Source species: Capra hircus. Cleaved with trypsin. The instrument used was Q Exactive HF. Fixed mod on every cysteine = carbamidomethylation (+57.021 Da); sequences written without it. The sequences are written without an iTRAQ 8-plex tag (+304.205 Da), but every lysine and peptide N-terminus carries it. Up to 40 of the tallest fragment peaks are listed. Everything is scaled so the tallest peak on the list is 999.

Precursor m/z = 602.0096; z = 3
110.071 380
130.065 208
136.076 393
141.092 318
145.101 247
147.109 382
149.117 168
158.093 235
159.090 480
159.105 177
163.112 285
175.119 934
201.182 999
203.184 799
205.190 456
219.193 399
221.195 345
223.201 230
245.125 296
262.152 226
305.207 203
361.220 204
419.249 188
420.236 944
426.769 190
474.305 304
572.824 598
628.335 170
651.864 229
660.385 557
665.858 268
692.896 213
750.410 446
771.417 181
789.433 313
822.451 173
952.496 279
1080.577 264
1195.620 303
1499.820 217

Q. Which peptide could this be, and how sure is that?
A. DKYEWLVSR
Chance of being right: 0.99

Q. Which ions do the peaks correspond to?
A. 175.119 y1 | 262.152 y2 | 361.220 y3 | 474.305 y4 | 660.385 y5 | 789.433 y6 | 952.496 y7 | 692.896 y8^2 | 420.236 b1 | 426.769 b2^2 | 572.824 b4^2 | 665.858 b5^2 | 158.093 y1-NH3 | 245.125 y2-NH3 | 771.417 y6-H2O | 136.076 Y immonium | 159.090 W immonium

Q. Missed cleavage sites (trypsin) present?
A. No cut occurred after K2, so the count is 1.